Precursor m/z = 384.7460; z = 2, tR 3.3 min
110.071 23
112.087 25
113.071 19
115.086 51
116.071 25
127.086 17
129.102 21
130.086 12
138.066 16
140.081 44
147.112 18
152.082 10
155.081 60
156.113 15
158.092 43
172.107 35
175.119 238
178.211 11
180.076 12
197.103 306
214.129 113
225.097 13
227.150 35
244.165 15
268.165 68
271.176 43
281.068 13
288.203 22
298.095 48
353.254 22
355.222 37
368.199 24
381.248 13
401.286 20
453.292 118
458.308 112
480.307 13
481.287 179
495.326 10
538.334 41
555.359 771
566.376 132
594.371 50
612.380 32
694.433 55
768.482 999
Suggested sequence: GRPGIIR (prob. 85%); something else (prob. 15%)
Mods: none | Precursor error: +1.1 ppm | Bond coverage: 5 of 6 | Neutral mass: 767.477 Da | Residues the ladder does not order: G1-R2
Peaks accounted for: imm(R-NH3) = 112.087, int PG-CO = 127.086, int PG = 155.081, y1-NH3 = 158.092, y1 = 175.119, b2-NH3 = 197.103, b2 = 214.129, int PGI = 268.165, y2-NH3 = 271.176, y2 = 288.203, b4 = 368.199, int PGII = 381.248, y3 = 401.286, a5 = 453.292, y4 = 458.308, b5 = 481.287, y5-NH3 = 538.334, y5 = 555.359, a6 = 566.376, b6 = 594.371, y6-NH3 = 694.433, prec = 768.482

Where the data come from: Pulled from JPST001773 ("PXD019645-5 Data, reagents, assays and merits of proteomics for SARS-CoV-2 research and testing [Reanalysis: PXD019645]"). Cell lysate digested and fractionated offline (about 48 fractions); fractions analysed by LC-MS/MS on an Orbitrap Fusion Lumos, processed with MaxQuant. Protease: trypsin. For these measurements the instrument was Orbitrap Fusion Lumos.